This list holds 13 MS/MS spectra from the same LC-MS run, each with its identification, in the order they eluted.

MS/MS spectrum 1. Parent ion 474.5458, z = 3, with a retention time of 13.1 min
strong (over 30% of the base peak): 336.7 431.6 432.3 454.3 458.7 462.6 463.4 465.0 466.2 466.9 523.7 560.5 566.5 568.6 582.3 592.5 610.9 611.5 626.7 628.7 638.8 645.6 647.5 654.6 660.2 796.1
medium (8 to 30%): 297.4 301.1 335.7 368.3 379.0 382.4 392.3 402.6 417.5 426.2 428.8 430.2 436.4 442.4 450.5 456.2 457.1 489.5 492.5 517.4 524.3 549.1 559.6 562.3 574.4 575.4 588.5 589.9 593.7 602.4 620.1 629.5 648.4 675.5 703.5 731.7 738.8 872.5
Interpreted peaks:
431.6 → b8++
432.3 → y3+
549.1 → b5+
560.5 → y4+
562.3 → y9++
610.9 → y10++
654.6 → y11++
Proposed sequence: NSPSYQNAQPC(cam)R
Assignment confidence: probable, 90%

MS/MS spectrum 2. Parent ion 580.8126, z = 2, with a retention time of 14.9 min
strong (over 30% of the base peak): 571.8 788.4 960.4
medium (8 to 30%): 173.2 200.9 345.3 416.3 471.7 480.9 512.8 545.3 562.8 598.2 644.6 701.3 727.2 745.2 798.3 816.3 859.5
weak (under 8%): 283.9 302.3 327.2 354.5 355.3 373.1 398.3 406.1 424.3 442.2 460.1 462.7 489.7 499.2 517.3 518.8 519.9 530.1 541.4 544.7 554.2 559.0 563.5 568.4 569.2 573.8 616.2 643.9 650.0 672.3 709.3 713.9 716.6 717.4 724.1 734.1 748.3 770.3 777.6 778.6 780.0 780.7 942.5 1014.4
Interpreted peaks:
173.2 → a2+
200.9 → b2+
302.3 → b3+
345.3 → y3+
355.3 → b4-H2O+
373.1 → b4+
398.3 → y4-H2O+
416.3 → y4+
442.2 → b5-H2O+
460.1 → b5+
471.7 → y10-H2O++
480.9 → y10++
499.2 → b6-H2O+
517.3 → b6+
545.3 → y5+
571.8 → parent-H2O++
598.2 → b7-H2O+
616.2 → b7+
644.6 → y6+
701.3 → y7+
727.2 → b8-H2O+
745.2 → b8+
788.4 → y8+
798.3 → b9-H2O+
816.3 → b9+
859.5 → y9+
942.5 → y10-H2O+
960.4 → y10+
1014.4 → b11+
Proposed sequence: TVTASGVEAPTK
Assignment confidence: secure, 99%

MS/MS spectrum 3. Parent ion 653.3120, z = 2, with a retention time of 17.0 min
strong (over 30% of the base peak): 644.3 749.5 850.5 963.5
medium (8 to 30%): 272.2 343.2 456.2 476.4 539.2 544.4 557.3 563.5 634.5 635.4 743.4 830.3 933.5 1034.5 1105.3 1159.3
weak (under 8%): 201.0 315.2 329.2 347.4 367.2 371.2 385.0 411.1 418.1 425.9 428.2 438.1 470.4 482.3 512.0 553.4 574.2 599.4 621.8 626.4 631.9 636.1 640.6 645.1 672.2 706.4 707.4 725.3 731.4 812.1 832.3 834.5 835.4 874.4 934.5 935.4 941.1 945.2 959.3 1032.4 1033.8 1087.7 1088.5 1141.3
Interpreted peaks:
272.2 → b3+
315.2 → a4+
329.2 → y3-H2O+
343.2 → b4+
347.4 → y3+
425.9 → y8++
428.2 → a5+
456.2 → b5+
476.4 → y4+
482.3 → y9++
539.2 → b6-H2O+
544.4 → y11-H2O++
553.4 → y11++
557.3 → b6+
563.5 → y5+
634.5 → y6+
635.4 → y6+ iso1
644.3 → parent-H2O++
672.2 → b7+
725.3 → b8-H2O+
731.4 → y7-H2O+
743.4 → b8+
749.5 → y7+
830.3 → b9+
832.3 → y8-H2O+
850.5 → y8+
959.3 → b10+
963.5 → y9+
1034.5 → y10+
1105.3 → y11+
1159.3 → b12+
Proposed sequence: AEAALTDASEEAK
Assignment confidence: secure, 99%

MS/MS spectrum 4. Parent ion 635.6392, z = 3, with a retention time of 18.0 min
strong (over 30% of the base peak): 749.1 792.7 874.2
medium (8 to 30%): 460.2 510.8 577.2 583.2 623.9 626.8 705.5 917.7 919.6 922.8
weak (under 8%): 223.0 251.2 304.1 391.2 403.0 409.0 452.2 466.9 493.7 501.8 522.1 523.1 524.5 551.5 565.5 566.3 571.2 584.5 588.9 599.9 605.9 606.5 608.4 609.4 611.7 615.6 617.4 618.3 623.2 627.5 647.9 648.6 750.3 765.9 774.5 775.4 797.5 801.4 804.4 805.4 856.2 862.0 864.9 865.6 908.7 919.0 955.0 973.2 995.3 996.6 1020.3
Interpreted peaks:
409.0 → b4+
466.9 → y9++
566.3 → y11++
583.2 → y16+++ or a6+
599.9 → b11++
608.4 → y6+
609.4 → y6+ iso1
647.9 → y12++
705.5 → y13++
749.1 → y14++
792.7 → y15++
804.4 → y8+
805.4 → y8+ iso1
874.2 → y16++
917.7 → y17++
Proposed sequence: ASYSSDYAQKPVGSGPYK
Assignment confidence: secure, 99%

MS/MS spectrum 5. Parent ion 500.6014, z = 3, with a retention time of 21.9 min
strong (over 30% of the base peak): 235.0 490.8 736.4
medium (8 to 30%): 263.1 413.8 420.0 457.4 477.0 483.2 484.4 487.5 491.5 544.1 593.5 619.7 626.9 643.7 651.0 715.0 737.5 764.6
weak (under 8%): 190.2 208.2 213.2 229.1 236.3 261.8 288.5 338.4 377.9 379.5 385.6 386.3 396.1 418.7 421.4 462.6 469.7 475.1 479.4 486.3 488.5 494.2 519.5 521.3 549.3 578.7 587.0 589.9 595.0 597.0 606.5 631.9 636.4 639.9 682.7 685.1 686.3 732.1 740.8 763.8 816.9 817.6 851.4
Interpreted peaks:
477.0 → y14+++
487.5 → y9++
490.8 → b10++
544.1 → y10++
593.5 → y11++
626.9 → b13++
651.0 → y12++
715.0 → y14++
Proposed sequence: AGADVLVAHM(ox)GLTTK
Assignment confidence: probable, 90%

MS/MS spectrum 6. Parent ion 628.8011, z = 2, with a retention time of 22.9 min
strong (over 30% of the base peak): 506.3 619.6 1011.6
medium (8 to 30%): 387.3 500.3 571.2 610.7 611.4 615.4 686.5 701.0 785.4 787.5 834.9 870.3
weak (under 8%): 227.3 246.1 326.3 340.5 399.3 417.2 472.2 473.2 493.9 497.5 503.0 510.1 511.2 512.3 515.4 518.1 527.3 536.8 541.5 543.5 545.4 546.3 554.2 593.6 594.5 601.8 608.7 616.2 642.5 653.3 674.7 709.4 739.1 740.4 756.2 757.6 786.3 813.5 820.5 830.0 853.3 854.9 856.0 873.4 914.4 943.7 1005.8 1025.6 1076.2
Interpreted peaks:
246.1 → b2+
387.3 → y3+
472.2 → b4+
500.3 → y4+
506.3 → y9++
571.2 → b5+
615.4 → y5+
616.2 → y5+ iso1
619.6 → parent-H2O++
686.5 → y6+
740.4 → b7-NH3+
785.4 → y7+
786.3 → y7+ iso1
853.3 → b8-NH3+
870.3 → b8+
914.4 → y8+
1011.6 → y9+
Proposed sequence: MNPEVADIPDR
Assignment confidence: secure, 99%

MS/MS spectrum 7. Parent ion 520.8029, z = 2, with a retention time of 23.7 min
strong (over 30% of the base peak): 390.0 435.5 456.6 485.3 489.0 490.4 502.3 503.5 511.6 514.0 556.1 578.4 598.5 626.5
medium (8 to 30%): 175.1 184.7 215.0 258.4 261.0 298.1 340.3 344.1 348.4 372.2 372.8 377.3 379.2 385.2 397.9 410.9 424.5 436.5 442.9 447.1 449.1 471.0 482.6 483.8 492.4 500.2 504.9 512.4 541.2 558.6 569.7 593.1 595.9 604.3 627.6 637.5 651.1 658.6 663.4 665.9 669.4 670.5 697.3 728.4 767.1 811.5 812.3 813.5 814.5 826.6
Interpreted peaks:
215.0 → b2+
344.1 → b3+
372.2 → y3+
485.3 → y4+
511.6 → parent-H2O++
556.1 → b5+
598.5 → y5+
669.4 → b6+
697.3 → y6+
826.6 → y7+
Proposed sequence: VDEVLIPQK
Assignment confidence: secure, 99%

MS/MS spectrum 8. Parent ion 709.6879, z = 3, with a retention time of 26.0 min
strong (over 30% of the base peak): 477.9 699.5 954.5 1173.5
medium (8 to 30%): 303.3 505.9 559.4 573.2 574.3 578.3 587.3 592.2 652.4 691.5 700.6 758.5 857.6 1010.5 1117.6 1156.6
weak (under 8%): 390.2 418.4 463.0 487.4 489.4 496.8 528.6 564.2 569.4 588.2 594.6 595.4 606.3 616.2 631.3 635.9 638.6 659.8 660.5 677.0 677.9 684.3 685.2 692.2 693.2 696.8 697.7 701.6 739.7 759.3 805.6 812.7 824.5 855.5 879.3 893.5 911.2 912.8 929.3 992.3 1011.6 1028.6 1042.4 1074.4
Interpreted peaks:
303.3 → y2+
477.9 → y8++
505.9 → b11++
559.4 → y9++
578.3 → b12-H2O++
587.3 → b12++
606.3 → b7-H2O+
635.9 → b13++
652.4 → y11++
824.5 → b9+
855.5 → b17++
857.6 → y7+
893.5 → b10-H2O+
954.5 → y8+
1010.5 → b11+
1011.6 → b11+ iso1
1028.6 → y19++
1117.6 → y9+
1173.5 → b12+
Proposed sequence: AGVHSGDSISVYPPQTLDQR
Assignment confidence: probable, 90%

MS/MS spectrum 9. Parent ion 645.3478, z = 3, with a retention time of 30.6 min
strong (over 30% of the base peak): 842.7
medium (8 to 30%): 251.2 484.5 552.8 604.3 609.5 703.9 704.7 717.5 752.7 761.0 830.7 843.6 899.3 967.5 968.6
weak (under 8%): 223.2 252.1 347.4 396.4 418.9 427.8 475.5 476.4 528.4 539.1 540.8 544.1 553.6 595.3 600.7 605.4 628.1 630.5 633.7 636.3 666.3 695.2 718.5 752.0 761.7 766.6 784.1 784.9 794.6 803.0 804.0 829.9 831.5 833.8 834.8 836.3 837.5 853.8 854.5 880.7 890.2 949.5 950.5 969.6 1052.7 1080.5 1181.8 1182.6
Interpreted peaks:
223.2 → a2+
251.2 → b2+
347.4 → y3+
396.4 → b3-H2O+
476.4 → y4+
484.5 → y8++ or b8++
528.4 → b4+
540.8 → y9++
552.8 → b9++
604.3 → y5+
605.4 → y5+ iso1
609.5 → b10++
703.9 → y12++
717.5 → y6+
718.5 → y6+ iso1
761.0 → y13++
794.6 → b13++
830.7 → y7+
831.5 → y7+ iso1
842.7 → y14++
854.5 → b7+
899.3 → y15++
967.5 → y8+ or b8+
1080.5 → y9+
1181.8 → y10+
1182.6 → y10+ iso1
Proposed sequence: HLYNPQTIHLLQEATR
Assignment confidence: secure, 99%

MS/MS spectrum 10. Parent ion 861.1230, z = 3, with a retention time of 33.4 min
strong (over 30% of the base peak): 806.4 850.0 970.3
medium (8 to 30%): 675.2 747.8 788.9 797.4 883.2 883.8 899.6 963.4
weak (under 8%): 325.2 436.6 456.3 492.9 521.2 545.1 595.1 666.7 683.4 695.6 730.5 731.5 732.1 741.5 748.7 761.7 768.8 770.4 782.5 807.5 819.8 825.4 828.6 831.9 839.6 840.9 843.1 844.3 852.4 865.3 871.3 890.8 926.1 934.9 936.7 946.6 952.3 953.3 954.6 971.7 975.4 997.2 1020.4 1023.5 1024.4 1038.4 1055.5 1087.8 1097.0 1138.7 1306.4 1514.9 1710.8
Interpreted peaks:
675.2 → y6+
747.8 → b17++
782.5 → b18-H2O++
797.4 → y16-H2O++
806.4 → y16++
850.0 → y17++
871.3 → y8+
883.2 → b10+
899.6 → y18++
934.9 → y19++
963.4 → y20++
970.3 → b11+
1055.5 → y22++
1710.8 → b19+
Proposed sequence: VGTLTAIGAVSPPGGDTSEPVSQATLR
Assignment confidence: probable, 90%

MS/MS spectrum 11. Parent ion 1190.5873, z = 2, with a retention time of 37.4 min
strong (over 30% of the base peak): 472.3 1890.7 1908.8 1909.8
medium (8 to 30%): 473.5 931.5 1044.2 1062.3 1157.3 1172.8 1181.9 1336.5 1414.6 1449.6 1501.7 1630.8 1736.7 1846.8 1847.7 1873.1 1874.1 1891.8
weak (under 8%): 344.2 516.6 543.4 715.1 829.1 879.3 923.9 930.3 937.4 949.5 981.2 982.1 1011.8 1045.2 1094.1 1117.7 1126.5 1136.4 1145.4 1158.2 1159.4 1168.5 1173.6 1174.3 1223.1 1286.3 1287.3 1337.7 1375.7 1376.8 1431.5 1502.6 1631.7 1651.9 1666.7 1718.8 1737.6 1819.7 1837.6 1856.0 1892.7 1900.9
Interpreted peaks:
472.3 → y4+
473.5 → y4+ iso1
543.4 → y5+
715.1 → y7+
879.3 → b7+
923.9 → y17++
931.5 → y9+
1044.2 → y10+
1045.2 → y10+ iso1
1062.3 → y19++
1157.3 → y11+
1158.2 → y11+ iso1
1336.5 → b11+
1337.7 → b11+ iso1
1414.6 → y13+
1431.5 → b12-H2O+
1449.6 → b12+
1501.7 → y14+
1502.6 → y14+ iso1
1630.8 → y15+
1631.7 → y15+ iso1
1718.8 → b15-H2O+
1736.7 → b15+
1737.6 → b15+ iso1
1819.7 → b16-H2O+
1837.6 → b16+
1846.8 → y17+
1847.7 → y17+ iso1
1890.7 → b17-H2O+
1908.8 → b17+
1909.8 → b17+ iso1
Proposed sequence: C(cam)PYISEESKELLSEATAPPMK
Assignment confidence: probable, 90%

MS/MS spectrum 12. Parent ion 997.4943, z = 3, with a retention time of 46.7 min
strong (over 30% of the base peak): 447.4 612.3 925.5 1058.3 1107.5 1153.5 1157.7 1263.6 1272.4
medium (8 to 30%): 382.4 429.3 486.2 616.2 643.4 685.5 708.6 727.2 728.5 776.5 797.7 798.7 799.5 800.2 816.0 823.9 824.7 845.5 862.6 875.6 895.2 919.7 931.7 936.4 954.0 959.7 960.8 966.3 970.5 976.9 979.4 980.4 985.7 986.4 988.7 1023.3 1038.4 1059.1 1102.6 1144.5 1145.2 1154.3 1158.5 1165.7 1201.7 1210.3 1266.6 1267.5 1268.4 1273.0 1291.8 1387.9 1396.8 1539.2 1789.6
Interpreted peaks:
447.4 → y4+
643.4 → y6-H2O+
685.5 → b6+
776.5 → y7+
845.5 → y16++
875.6 → y8+
988.7 → y9+
1058.3 → b20++
1102.6 → y10+
1153.5 → y22++
1165.7 → b22++
1201.7 → y11+
1210.3 → y23++
1263.6 → b24-H2O++
1272.4 → b24++
1387.9 → y26-H2O++
1396.8 → y26++
Proposed sequence: VVPFELPM(ox)GEGEAM(ox)NGVVNIVDLTGSQR
Assignment confidence: probable, 90%

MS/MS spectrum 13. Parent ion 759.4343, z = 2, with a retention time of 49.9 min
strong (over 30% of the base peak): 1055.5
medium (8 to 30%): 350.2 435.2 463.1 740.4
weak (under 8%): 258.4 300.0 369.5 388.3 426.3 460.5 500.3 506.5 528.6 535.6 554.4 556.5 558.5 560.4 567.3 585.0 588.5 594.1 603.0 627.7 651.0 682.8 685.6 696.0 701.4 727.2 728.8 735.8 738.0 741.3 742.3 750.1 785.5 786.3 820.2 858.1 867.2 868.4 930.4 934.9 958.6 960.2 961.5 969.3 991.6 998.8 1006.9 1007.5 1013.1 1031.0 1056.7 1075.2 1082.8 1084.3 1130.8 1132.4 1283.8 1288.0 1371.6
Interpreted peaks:
350.2 → b3+
388.3 → y3+
435.2 → a4+
463.1 → b4+
585.0 → y11++
588.5 → y5+
701.4 → y6+
930.4 → b9+
958.6 → y9+
1055.5 → y10+
1283.8 → y12+
1371.6 → b13+
Proposed sequence: YADIPGSLISILQK
Assignment confidence: secure, 99%

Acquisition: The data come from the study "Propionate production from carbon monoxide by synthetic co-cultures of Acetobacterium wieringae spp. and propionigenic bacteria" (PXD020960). Organisms in this study: Acetobacterium wieringae and Anaerotignum neopropionicum DSM 3847. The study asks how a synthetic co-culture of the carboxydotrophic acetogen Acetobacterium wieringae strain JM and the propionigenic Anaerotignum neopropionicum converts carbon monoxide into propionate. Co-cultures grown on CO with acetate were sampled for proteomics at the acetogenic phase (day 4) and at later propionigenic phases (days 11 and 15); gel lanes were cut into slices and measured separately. Cleaved with trypsin. The instrument was LTQ Orbitrap, and the fragmentation method was CID. Fragment masses are of low resolution, good to about 0.5 m/z.